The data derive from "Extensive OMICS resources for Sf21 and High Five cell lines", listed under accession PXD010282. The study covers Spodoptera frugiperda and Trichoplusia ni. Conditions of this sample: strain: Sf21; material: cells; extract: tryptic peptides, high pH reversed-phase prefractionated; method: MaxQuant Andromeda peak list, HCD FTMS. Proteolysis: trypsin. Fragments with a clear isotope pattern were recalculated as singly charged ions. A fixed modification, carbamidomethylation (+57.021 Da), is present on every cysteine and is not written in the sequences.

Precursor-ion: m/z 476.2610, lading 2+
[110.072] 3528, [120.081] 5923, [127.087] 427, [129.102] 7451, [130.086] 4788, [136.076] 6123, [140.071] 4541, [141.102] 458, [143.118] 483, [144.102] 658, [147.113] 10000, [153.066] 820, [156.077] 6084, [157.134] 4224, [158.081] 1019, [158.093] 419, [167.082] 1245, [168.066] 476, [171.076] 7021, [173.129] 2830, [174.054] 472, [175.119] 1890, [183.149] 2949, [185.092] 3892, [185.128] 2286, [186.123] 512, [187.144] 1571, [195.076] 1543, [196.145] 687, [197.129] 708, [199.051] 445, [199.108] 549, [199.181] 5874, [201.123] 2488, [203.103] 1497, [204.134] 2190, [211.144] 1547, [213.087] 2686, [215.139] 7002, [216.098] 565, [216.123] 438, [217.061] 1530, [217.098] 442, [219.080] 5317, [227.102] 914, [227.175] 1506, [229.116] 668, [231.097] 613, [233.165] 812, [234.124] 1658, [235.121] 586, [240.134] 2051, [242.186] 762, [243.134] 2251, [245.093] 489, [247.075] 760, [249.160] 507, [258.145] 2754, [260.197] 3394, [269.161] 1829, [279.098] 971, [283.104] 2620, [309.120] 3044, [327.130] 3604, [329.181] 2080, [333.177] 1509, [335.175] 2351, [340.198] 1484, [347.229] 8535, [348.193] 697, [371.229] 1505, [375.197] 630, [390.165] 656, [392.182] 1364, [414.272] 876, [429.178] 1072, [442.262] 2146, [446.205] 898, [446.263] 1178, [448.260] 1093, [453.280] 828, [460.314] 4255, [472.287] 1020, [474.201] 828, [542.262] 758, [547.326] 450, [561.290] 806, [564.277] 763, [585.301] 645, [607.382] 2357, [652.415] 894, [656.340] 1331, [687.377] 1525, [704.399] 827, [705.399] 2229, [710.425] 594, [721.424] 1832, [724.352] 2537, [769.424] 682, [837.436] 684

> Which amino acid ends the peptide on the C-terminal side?
That is lysine (K).

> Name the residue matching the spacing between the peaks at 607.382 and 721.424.
Observed difference: 114.042. Matching residue: asparagine (N). Residue mass: 114.043.

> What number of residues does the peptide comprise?
8 residues long.

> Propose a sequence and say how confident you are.
* ETNFLSLK (prob. 99%)

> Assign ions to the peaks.
y(1) = 147.113, y(2) = 260.197, y(3) = 347.229, y(4) = 460.314, y(5) = 607.382, y(6) = 721.424, b(2) = 231.097, y(1)-18 = 129.102, y(1)-17 = 130.086, y(2)-18 = 242.186, y(6)-17 = 704.399, b(2)-18 = 213.087, b(3)-18 = 327.130, b(4)-18 = 474.201, a(2) = 203.103, internal-FLS = 348.193, imm. F = 120.081

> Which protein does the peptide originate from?
SFRICE_006695 (SFRICE_006695, A0A2H1WRJ8, Spodoptera frugiperda), residues 428 to 435; the same sequence is also encoded elsewhere (other genes: 1).